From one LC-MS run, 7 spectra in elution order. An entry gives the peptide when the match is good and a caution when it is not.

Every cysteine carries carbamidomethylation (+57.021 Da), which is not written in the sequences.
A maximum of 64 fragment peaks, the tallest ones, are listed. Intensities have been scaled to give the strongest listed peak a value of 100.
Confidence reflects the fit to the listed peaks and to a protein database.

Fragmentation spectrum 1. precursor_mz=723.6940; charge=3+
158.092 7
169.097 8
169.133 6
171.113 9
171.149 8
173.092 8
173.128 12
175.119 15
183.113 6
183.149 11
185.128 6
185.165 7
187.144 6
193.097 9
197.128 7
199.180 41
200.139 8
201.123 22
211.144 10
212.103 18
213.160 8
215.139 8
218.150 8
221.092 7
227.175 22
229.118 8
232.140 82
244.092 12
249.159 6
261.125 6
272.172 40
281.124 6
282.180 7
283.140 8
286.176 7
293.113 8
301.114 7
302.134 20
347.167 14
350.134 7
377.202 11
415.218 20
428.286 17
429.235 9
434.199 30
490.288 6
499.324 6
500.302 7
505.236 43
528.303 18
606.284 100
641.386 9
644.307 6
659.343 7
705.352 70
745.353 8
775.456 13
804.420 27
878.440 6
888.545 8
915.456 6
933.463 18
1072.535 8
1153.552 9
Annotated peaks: 158.09 -> y1-NH3 | 173.09 -> int. TA | 173.13 -> int. IS-CO | 175.12 -> y1 | 183.11 -> int. IS-H2O | 185.17 -> int. VL-CO | 193.10 -> int. GY-CO | 199.18 -> a2 | 201.12 -> int. IS | 213.16 -> int. VL | 221.09 -> int. GY | 227.18 -> b2 | 229.12 -> int. EV | 232.14 -> y2 | 244.09 -> int. NE | 293.11 -> int. YE | 301.11 -> int. NEG | 302.13 -> int. SDV | 347.17 -> y3 | 350.13 -> int. EGY | 415.22 -> int. ISDV | 429.24 -> b4 | 434.20 -> y4 | 505.24 -> y5 | 528.30 -> b5 | 606.28 -> y6 | 641.39 -> b6 | 705.35 -> y7 | 804.42 -> y8 | 915.46 -> y9-H2O | 933.46 -> y9 | 1072.54 -> b10 | 1153.55 -> y11
Putative IDs:
  LISDVLMNEGYEVVTASN[Deamidated]GR via the M+1 peak | 0.75

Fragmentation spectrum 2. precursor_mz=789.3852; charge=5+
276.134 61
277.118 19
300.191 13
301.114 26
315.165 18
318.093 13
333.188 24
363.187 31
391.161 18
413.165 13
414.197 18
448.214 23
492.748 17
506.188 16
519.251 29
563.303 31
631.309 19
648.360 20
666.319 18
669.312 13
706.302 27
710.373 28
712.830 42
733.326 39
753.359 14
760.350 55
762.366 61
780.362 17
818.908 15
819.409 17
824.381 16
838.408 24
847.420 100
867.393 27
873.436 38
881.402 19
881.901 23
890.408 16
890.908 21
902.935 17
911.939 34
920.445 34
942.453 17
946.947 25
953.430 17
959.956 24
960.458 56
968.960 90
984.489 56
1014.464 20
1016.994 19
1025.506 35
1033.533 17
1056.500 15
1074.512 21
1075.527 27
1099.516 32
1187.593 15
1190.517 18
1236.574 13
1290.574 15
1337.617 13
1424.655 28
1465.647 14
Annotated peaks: 276.13 -> b2 | 277.12 -> int. FE | 300.19 -> int. LVS | 301.11 -> int. NEG | 315.17 -> int. LSN | 318.09 -> int. DDS | 363.19 -> y3 | 391.16 -> b3 | 414.20 -> int. LNEG | 492.75 -> y8++ | 506.19 -> b4 | 563.30 -> y5 | 631.31 -> int. PKFEE | 669.31 -> y11++ | 706.30 -> b6 | 710.37 -> y6 | 712.83 -> y12++ | 733.33 -> b12++ | 753.36 -> y13-H2O++ | 760.35 -> int. PKFEEE | 762.37 -> y13++ | 818.91 -> y14++ | 819.41 -> y14++ iso1 | 824.38 -> b14-H2O++ | 838.41 -> y15-H2O++ | 881.40 -> b15-H2O++ | 881.90 -> b15-NH3++ | 890.41 -> b15++ | 890.91 -> b15++ iso1 | 902.94 -> y16-H2O++ | 911.94 -> y16++ | 946.95 -> b16++ | 959.96 -> y17-H2O++ | 960.46 -> y17-H2O++ iso1 | 968.96 -> y17++ | 984.49 -> y8 | 1016.99 -> y18-NH3++ | 1025.51 -> y18++ | 1099.52 -> y9 | 1236.57 -> y10 | 1337.62 -> y11 | 1424.66 -> y12 | 1465.65 -> b12
Putative IDs:
  FQDDSLPKFEEELSNLLNEGLVSTHDHHFSLTDK via the M+1 peak | 0.99
Share of listed intensity explained: 69%
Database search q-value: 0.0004

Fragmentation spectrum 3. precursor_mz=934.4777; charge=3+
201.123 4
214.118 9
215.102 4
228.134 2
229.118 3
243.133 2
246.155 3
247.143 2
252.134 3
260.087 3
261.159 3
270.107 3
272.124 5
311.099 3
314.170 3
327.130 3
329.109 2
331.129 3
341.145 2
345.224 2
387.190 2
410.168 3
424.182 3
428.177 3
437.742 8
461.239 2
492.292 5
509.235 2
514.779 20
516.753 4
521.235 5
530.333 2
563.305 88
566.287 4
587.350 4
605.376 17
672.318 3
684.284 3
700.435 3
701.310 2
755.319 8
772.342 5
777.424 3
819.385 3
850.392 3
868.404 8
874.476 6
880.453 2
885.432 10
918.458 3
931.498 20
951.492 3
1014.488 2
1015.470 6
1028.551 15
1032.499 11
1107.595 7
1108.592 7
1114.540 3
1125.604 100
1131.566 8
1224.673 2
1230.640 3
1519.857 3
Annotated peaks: 201.12 -> int. DL-CO | 214.12 -> b2 | 215.10 -> int. VD | 229.12 -> int. DL | 246.16 -> y2 | 247.14 -> int. FV | 252.13 -> int. PPG | 260.09 -> int. GDS | 261.16 -> int. LF | 270.11 -> int. PGD | 272.12 -> int. VGD | 314.17 -> int. VVD | 327.13 -> int. GPGD | 345.22 -> y3 | 387.19 -> int. SDLA | 424.18 -> int. PGPGD | 437.74 -> y8++ | 461.24 -> int. FVVD | 492.29 -> y4 | 514.78 -> y10++ | 521.24 -> int. PPGPGD | 563.31 -> y11++ | 605.38 -> y5 | 684.28 -> b7-NH3 | 701.31 -> b7 | 755.32 -> b8-NH3 | 772.34 -> b8 | 777.42 -> y7 | 868.40 -> b9-NH3 | 874.48 -> y8 | 885.43 -> b9 | 931.50 -> y9 | 1014.49 -> b10-H2O | 1015.47 -> b10-NH3 | 1028.55 -> y10 | 1032.50 -> b10 | 1107.60 -> y11-H2O | 1108.59 -> y11-H2O iso1 | 1114.54 -> b11-NH3 | 1125.60 -> y11 | 1131.57 -> b11 | 1224.67 -> y12 | 1230.64 -> b12
Putative IDs:
  NVGDSDLALFVVDGSSVPPGPGDIFVAR via the M+1 peak | 0.99
Share of listed intensity explained: 88%
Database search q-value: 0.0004

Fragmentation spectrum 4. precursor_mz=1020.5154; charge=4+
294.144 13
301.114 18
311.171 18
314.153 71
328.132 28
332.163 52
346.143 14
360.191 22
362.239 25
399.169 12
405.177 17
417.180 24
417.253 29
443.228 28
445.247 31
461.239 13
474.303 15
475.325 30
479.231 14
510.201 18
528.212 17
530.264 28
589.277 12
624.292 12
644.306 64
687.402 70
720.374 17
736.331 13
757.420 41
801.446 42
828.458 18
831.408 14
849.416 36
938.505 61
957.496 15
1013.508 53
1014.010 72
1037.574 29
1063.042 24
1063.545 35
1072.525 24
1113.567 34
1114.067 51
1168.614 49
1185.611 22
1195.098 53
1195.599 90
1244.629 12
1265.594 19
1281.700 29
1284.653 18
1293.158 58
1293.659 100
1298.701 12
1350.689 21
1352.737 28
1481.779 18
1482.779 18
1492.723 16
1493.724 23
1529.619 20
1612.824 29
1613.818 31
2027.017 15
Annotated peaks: 301.11 -> int. GDQ | 311.17 -> int. NPV | 314.15 -> b3-H2O | 328.13 -> int. PM[Oxidation]T-H2O | 332.16 -> b3 | 346.14 -> int. PM[Oxidation]T | 360.19 -> int. PVY | 362.24 -> y3 | 405.18 -> int. FQE | 417.18 -> int. PM[Oxidation]TA | 417.25 -> a4 | 445.25 -> b4 | 461.24 -> y8-NH3++ | 475.33 -> y4 | 479.23 -> int. SMIF | 530.26 -> int. PM[Oxidation]TAL | 644.31 -> int. PM[Oxidation]TALN | 687.40 -> y6 | 720.37 -> b6 | 801.45 -> y7 | 831.41 -> b7-H2O | 849.42 -> b7 | 938.51 -> y8 | 1013.51 -> y18++ | 1014.01 -> y18++ iso1 | 1037.57 -> y9 | 1063.04 -> y19++ | 1063.55 -> y19++ iso1 | 1113.57 -> y20++ | 1114.07 -> y20++ iso1 | 1168.61 -> y10 | 1195.10 -> y21++ | 1195.60 -> y21++ iso1 | 1244.63 -> y22++ | 1265.59 -> b11 | 1281.70 -> y11 | 1284.65 -> y23-NH3++ | 1293.16 -> y23++ | 1293.66 -> y23++ iso1 | 1352.74 -> y12 | 1481.78 -> y13 | 1482.78 -> y13 iso1 | 1492.72 -> b13 | 1493.72 -> b13 iso1 | 1612.82 -> y14 | 1613.82 -> y14 iso1
Putative IDs:
  ISMIFQEPM[Oxidation]TALNPVYTVGDQIMEAIMVHNPDISKK via the M+2 peak | 0.95
Share of listed intensity explained: 83%
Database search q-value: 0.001

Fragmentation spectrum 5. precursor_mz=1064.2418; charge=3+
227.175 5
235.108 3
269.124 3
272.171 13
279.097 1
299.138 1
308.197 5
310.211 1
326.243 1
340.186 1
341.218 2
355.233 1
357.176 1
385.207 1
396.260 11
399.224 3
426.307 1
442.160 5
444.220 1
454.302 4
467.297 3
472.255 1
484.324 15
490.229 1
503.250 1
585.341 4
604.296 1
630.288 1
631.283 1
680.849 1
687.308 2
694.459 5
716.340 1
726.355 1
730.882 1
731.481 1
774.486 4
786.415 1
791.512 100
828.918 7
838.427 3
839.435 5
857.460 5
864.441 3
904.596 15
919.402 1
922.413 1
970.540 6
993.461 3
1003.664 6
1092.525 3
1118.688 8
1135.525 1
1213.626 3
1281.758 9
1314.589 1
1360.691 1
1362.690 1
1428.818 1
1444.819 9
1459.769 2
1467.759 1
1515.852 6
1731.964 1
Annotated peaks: 227.18 -> b2 | 235.11 -> int. AY | 279.10 -> int. YD | 308.20 -> int. LPP | 310.21 -> int. VLP | 326.24 -> b3 | 341.22 -> int. IVGA | 357.18 -> int. IGAD | 396.26 -> y7++ | 426.31 -> a5 | 442.16 -> int. YYD | 454.30 -> b5 | 467.30 -> y4-NH3 | 484.32 -> y4 | 585.34 -> b6 | 694.46 -> y6 | 774.49 -> y7-NH3 | 786.42 -> b9 | 791.51 -> y7 | 857.46 -> b10 | 904.60 -> y8 | 970.54 -> b11 | 1003.66 -> y9 | 1118.69 -> y10 | 1213.63 -> b14 | 1281.76 -> y11 | 1360.69 -> b15 | 1444.82 -> y12 | 1459.77 -> b16 | 1515.85 -> y13
Putative IDs:
  LIVGAMGGSAIGADFVNTAYYDVLPPIPVIR via the M+1 peak | 0.95
Share of listed intensity explained: 77%
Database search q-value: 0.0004

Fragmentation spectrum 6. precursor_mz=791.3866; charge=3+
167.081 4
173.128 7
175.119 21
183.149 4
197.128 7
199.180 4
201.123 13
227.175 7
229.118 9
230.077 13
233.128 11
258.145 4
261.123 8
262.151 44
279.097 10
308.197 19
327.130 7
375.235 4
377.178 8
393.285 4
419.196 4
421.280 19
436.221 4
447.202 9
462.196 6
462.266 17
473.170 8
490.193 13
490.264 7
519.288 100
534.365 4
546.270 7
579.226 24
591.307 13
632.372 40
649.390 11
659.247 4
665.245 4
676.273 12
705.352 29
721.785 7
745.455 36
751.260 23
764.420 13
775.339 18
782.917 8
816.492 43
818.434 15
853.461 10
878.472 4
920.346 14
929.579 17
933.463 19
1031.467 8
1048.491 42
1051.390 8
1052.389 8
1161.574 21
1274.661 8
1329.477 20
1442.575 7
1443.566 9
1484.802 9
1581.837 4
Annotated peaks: 173.13 -> a2 | 175.12 -> y1 | 199.18 -> int. LL-CO | 201.12 -> b2 | 227.18 -> int. LL | 229.12 -> int. DL | 258.15 -> int. LGS | 262.15 -> y2 | 279.10 -> int. YD | 375.24 -> y3 | 419.20 -> b4 | 462.27 -> y4 | 473.17 -> int. PDEM | 519.29 -> y5 | 579.23 -> b5 | 632.37 -> y6 | 676.27 -> b6 | 745.46 -> y7 | 751.26 -> int. PDEMYD | 816.49 -> y8 | 920.35 -> b8 | 929.58 -> y9 | 1051.39 -> b9 | 1052.39 -> b9 iso1 | 1329.48 -> b11
Putative IDs:
  VTM[Oxidation]ACPDEMYDLLALLGSISR via the M+1 peak | 0.99
Share of listed intensity explained: 54%
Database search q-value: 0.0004

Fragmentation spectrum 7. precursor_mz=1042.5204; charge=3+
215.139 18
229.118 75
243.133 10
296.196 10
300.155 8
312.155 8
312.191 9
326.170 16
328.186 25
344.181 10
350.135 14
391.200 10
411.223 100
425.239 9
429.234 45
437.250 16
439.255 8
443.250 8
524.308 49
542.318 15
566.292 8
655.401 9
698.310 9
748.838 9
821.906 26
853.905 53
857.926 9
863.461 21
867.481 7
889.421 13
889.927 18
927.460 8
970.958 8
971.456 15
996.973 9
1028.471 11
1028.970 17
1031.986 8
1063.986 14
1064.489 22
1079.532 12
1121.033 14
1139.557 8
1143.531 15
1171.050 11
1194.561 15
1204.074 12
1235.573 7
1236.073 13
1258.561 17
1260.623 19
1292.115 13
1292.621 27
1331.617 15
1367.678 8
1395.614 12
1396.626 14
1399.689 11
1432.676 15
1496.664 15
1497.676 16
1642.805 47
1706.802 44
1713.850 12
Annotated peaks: 215.14 -> int. TI | 229.12 -> b2 | 243.13 -> int. LE | 300.16 -> int. LAD | 312.19 -> int. PIT | 326.17 -> int. LET-H2O | 328.19 -> b3 | 344.18 -> int. LET | 350.14 -> int. ADY | 411.22 -> b4-H2O | 429.23 -> b4 | 437.25 -> y3 | 524.31 -> b5-H2O | 542.32 -> b5 | 566.29 -> y4 | 655.40 -> b6 | 698.31 -> y11++ | 748.84 -> y12++ | 821.91 -> y14-CH4SO++ | 853.91 -> y14++ | 863.46 -> y7-CH4SO | 867.48 -> b8-H2O | 889.42 -> y15++ | 889.93 -> y15++ iso1 | 927.46 -> y7 | 970.96 -> y16++ | 971.46 -> y16++ iso1 | 1028.47 -> y17++ | 1028.97 -> y17++ iso1 | 1031.99 -> y18-CH4SO++ | 1063.99 -> y18++ | 1064.49 -> y18++ iso1 | 1079.53 -> y9-CH4SO | 1143.53 -> y9 | 1171.05 -> y20++ | 1194.56 -> y10-CH4SO | 1235.57 -> y21++ | 1236.07 -> y21++ iso1 | 1258.56 -> y10 | 1292.12 -> y22++ | 1292.62 -> y22++ iso1 | 1331.62 -> y11-CH4SO | 1395.61 -> y11 | 1396.63 -> y11 iso1 | 1432.68 -> y12-CH4SO | 1496.66 -> y12 | 1497.68 -> y12 iso1 | 1642.81 -> y14-CH4SO | 1706.80 -> y14 | 1713.85 -> y15-CH4SO
Putative IDs:
  DIVTILETLADYAPITHDTDM[Oxidation]LTEYVR via the M+1 peak | 0.99
Share of listed intensity explained: 88%
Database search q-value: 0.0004

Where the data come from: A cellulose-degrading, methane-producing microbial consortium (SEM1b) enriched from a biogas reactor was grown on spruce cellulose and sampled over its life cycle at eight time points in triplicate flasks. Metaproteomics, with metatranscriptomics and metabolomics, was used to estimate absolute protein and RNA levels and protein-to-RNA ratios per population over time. Sample details: organism: SEM1b microbial consortium (Ruminiclostridium thermocellum, Coprothermobacter proteolyticus, Methanothermobacter thermautotrophicus and others); material: cells from culture; medium: spruce cellulose medium; time: 13 h. Cleavage enzyme: trypsin. The peptide ions were fragmented by HCD; the mass spectrometer was Q Exactive.